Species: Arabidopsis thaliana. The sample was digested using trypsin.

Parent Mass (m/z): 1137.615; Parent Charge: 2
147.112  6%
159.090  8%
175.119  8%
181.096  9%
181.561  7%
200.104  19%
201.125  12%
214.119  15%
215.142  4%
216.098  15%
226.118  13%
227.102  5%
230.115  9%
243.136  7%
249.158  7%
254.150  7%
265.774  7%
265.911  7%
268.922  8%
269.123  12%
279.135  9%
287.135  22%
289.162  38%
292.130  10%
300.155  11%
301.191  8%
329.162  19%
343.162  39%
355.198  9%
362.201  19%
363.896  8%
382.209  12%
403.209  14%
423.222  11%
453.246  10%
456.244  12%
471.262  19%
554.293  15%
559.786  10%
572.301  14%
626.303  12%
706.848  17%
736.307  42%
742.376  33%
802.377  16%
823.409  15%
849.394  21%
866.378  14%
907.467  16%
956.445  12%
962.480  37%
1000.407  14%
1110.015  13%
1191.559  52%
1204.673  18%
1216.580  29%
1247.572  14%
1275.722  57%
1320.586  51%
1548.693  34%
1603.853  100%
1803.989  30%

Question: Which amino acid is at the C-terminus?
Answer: Lysine, written K.

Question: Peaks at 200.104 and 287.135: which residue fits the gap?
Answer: Observed 87.031, residue mass 87.032, matched to serine (S).

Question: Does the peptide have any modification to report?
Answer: The answer is no.

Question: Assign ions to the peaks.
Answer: {"y1": 147.11, "y3": 423.22, "y7": 907.47, "y10": 1204.67, "y11": 1275.72, "y14": 1603.85, "y16": 1803.99, "b2": 200.10, "b3": 287.14, "b5": 471.26, "b6": 572.30, "b3-H2O": 269.12, "b4-H2O": 382.21, "b5-H2O": 453.25, "b6-H2O": 554.29, "int. AAA": 214.12}

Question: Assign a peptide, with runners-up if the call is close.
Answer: AQSIATVEQAAALIEELLFEK - firm

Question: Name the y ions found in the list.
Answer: y1, y3, y7, y10, y11, y14 and y16.

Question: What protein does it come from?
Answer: Acyl carrier protein 2, chloroplastic (ACP2, P25701), residues 114 to 134 (other genes whose proteins hold it: 1).